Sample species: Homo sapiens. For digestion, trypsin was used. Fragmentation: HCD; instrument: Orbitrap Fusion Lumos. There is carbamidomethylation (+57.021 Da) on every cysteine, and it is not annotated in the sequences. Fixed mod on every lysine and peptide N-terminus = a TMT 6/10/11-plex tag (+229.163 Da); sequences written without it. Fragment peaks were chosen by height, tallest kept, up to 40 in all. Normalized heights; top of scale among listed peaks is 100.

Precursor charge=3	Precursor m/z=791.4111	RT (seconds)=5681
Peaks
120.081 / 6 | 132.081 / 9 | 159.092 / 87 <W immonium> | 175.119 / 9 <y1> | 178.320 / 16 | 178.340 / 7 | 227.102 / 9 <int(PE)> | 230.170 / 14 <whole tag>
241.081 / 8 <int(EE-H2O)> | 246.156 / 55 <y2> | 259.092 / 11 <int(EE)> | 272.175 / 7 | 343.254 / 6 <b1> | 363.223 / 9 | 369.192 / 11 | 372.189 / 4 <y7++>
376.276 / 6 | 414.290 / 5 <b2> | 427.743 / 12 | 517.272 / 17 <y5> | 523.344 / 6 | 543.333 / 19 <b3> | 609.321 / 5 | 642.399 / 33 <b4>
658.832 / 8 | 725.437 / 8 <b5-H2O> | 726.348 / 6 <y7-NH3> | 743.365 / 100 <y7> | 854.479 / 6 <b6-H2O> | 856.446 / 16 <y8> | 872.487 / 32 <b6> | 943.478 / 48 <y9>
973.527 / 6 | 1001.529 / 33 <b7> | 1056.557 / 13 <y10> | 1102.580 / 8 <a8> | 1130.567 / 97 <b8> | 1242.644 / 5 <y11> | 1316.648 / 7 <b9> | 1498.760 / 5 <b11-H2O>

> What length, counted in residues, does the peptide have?
The peptide has 19 residues.

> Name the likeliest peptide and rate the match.
LAEVTEEEWLSIPEVGDAR 99%